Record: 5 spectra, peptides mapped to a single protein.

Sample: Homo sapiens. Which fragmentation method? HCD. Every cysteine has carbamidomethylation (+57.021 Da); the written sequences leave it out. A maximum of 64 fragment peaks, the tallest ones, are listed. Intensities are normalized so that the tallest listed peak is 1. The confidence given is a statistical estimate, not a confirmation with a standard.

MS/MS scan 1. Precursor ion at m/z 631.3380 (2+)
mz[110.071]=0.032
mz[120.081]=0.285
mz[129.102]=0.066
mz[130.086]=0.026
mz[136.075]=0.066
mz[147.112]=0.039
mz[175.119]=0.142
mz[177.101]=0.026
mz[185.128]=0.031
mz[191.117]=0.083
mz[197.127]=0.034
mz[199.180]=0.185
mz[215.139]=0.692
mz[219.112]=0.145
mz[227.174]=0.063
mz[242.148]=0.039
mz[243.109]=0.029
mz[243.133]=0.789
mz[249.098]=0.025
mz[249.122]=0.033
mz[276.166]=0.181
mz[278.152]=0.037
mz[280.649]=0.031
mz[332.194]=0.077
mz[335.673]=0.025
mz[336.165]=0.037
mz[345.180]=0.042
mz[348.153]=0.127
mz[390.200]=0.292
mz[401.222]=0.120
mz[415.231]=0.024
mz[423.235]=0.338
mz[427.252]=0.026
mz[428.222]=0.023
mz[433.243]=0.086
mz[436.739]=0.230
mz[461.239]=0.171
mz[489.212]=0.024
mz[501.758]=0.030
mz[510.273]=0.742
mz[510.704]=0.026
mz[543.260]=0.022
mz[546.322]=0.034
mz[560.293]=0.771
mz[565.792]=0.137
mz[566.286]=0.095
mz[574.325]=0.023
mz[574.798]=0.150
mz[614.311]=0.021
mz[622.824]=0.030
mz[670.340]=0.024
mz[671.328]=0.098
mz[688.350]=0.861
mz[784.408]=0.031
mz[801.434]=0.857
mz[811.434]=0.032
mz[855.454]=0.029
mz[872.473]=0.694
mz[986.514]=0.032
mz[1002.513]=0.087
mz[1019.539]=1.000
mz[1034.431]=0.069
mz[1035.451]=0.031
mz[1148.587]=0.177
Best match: LEFALQHFTR, 99%
What each peak is: 175.119 [y1], 276.166 [y2], 423.235 [y3], 560.293 [y4], 688.350 [y5], 801.434 [y6], 401.222 [y6++], 872.473 [y7], 436.739 [y7++], 1019.539 [y8], 510.273 [y8++], 1148.587 [y9], 574.798 [y9++], 243.133 [b2], 390.200 [b3], 461.239 [b4], 574.325 [b5], 986.514 [b8], 670.340 [y5-H2O], 671.328 [y5-NH3], 335.673 [y5-H2O++], 336.165 [y5-NH3++], 784.408 [y6-NH3], 855.454 [y7-NH3], 428.222 [y7-NH3++], 1002.513 [y8-NH3], 501.758 [y8-NH3++], 565.792 [y9-H2O++], 566.286 [y9-NH3++], 215.139 [a2], 433.243 [a4], 622.824 [parent-NH3++], 185.128 [int(AL)], 191.117 [int(FA-CO)], 219.112 [int(FA)], 242.148 [int(LQ)], 249.122 [int(FT)], 332.194 [int(FAL)], 348.153 [int(EFA)], 110.071 [Imm-H], 120.081 [Imm-F]

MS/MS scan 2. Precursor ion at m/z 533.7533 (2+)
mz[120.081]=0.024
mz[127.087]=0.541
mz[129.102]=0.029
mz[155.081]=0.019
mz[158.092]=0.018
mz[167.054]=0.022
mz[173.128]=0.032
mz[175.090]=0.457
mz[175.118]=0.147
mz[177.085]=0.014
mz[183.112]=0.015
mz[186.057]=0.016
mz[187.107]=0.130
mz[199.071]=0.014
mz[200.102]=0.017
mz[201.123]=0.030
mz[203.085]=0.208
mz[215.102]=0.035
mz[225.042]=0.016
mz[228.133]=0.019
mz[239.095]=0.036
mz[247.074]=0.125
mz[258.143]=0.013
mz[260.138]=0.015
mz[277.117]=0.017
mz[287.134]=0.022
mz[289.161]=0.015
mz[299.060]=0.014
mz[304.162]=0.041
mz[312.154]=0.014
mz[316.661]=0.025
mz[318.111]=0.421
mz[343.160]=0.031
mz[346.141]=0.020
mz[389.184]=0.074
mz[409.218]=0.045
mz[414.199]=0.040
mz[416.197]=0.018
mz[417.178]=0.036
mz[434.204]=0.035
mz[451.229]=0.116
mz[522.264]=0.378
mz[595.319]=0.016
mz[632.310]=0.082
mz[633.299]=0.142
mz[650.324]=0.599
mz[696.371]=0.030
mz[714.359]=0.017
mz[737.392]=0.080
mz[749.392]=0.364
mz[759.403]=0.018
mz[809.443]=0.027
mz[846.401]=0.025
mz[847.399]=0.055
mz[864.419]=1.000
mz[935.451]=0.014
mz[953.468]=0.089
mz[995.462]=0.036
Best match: AMDVQAFER, 99%
What each peak is: 175.118 [y1], 304.162 [y2], 451.229 [y3], 522.264 [y4], 650.324 [y5], 749.392 [y6], 864.419 [y7], 995.462 [y8], 203.085 [b2], 318.111 [b3], 417.178 [b4], 158.092 [y1-NH3], 287.134 [y2-NH3], 434.204 [y3-NH3], 632.310 [y5-H2O], 633.299 [y5-NH3], 316.661 [y5-H2O++], 846.401 [y7-H2O], 847.399 [y7-NH3], 175.090 [a2], 389.184 [a4], 187.107 [int(DV-CO)], 200.102 [int(QA)], 215.102 [int(DV)], 228.133 [int(VQ)], 247.074 [int(MD)], 277.117 [int(FE)], 343.160 [int(DVQ)], 346.141 [int(MDV)], 414.199 [int(DVQA)], 120.081 [Imm-F]

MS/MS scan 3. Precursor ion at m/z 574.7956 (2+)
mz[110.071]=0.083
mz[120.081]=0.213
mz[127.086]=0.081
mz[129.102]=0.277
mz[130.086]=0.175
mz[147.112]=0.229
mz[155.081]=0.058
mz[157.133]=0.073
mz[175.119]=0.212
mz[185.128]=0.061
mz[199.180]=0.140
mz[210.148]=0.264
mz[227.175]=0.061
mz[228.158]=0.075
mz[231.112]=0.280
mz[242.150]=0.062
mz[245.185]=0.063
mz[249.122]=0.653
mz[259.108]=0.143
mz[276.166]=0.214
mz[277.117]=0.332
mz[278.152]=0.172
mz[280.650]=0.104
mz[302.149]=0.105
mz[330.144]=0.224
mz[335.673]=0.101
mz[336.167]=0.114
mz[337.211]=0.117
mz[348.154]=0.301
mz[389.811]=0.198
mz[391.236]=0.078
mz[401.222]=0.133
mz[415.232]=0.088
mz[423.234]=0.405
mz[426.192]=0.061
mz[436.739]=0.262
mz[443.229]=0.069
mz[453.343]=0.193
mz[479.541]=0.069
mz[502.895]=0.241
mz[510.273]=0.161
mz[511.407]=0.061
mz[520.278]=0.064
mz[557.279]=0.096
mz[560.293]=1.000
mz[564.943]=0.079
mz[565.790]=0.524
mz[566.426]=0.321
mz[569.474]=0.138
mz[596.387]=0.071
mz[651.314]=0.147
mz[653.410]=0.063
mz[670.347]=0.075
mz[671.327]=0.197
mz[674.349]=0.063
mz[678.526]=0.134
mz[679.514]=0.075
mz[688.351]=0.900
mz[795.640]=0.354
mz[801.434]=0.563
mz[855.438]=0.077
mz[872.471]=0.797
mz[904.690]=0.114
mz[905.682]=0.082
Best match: EFALQHFTR, 99%
What each peak is: 175.119 [y1], 276.166 [y2], 423.234 [y3], 560.293 [y4], 280.650 [y4++], 688.351 [y5], 801.434 [y6], 401.222 [y6++], 872.471 [y7], 436.739 [y7++], 510.273 [y8++], 277.117 [b2], 348.154 [b3], 671.327 [y5-NH3], 335.673 [y5-H2O++], 336.167 [y5-NH3++], 855.438 [y7-NH3], 259.108 [b2-H2O], 330.144 [b3-H2O], 443.229 [b4-H2O], 249.122 [a2], 565.790 [parent-H2O++], 157.133 [int(AL-CO)], 185.128 [int(AL)], 242.150 [int(LQ)], 110.071 [Imm-H], 120.081 [Imm-F]

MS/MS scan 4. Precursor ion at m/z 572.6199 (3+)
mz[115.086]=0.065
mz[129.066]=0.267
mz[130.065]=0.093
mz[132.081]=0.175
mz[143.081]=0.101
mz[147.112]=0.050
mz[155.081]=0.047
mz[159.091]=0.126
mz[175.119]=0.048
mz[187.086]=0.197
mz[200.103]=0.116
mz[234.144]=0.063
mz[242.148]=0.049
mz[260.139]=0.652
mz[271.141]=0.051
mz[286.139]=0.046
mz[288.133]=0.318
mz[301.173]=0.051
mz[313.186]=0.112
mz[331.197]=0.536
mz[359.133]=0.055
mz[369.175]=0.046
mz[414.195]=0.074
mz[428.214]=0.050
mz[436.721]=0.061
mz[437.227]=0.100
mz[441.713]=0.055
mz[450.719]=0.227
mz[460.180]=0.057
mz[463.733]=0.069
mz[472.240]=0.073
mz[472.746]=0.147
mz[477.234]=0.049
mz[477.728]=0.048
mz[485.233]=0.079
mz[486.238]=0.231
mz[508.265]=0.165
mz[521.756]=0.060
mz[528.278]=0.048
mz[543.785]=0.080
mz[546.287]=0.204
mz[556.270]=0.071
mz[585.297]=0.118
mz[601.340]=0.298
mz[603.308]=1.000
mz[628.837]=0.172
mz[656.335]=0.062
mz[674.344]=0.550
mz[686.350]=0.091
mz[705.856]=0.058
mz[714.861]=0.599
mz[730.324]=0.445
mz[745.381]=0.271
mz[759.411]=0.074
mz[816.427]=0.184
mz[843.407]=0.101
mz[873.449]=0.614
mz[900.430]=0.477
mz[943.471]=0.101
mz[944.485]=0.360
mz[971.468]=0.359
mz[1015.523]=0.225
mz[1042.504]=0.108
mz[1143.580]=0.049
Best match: TWGDLGAAAGGGTPSKGVN, 90%
What each peak is: 601.340 [y6], 301.173 [y6++], 759.411 [y8], 816.427 [y9], 873.449 [y10], 437.227 [y10++], 944.485 [y11], 472.746 [y11++], 1015.523 [y12], 508.265 [y12++], 543.785 [y13++], 1143.580 [y14], 628.837 [y15++], 686.350 [y16++], 714.861 [y17++], 288.133 [b2], 460.180 [b4], 843.407 [b9], 900.430 [b10], 271.141 [y3-H2O], 705.856 [y17-H2O++], 260.139 [a2], 115.086 [int(AA-CO)], 129.066 [int(GA)], 143.081 [int(AA)], 200.103 [int(GAA)], 313.186 [int(PSK)], 159.091 [Imm-W]

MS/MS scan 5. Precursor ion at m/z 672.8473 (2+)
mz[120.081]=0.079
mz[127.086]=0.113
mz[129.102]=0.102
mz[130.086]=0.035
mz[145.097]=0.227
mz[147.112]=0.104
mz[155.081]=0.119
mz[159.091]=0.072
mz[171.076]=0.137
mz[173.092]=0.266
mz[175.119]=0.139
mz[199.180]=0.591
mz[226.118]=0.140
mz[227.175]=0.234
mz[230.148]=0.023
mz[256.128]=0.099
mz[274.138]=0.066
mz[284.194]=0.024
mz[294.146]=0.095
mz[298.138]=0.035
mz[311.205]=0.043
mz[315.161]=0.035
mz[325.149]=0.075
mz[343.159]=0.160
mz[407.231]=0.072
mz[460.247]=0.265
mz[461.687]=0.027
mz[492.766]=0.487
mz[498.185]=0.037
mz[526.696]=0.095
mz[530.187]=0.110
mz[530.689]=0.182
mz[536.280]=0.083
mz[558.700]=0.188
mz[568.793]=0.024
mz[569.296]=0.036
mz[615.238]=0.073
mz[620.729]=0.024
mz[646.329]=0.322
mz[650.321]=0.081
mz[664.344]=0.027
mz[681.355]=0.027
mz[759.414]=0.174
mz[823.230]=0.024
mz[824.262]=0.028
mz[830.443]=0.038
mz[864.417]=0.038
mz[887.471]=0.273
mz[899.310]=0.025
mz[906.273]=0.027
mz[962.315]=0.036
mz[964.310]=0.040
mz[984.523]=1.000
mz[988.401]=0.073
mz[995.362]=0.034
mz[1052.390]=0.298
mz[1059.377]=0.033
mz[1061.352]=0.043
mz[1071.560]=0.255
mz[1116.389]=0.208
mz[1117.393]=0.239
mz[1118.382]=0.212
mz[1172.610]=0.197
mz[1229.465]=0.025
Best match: TATSPGALWGLDR, 99%
What each peak is: 175.119 [y1], 460.247 [y4], 646.329 [y5], 759.414 [y6], 830.443 [y7], 887.471 [y8], 984.523 [y9], 492.766 [y9++], 1071.560 [y10], 536.280 [y10++], 1172.610 [y11], 173.092 [b2], 274.138 [b3], 155.081 [b2-H2O], 256.128 [b3-H2O], 343.159 [b4-H2O], 681.355 [b8-H2O], 145.097 [a2], 664.344 [parent-NH3++], 226.118 [int(PGA)], 159.091 [Imm-W]

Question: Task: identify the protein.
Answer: cAMP-dependent protein kinase type II-beta regulatory subunit (PRKAR2B, P31323).

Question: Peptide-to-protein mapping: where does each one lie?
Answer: LEFALQHFTR (29-38), EFALQHFTR (30-38), TWGDLGAAAGGGTPSKGVN (57-75), TATSPGALWGLDR (237-249), AMDVQAFER (375-383).

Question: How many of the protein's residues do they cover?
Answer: 12% coverage, from 51 of 418 residues.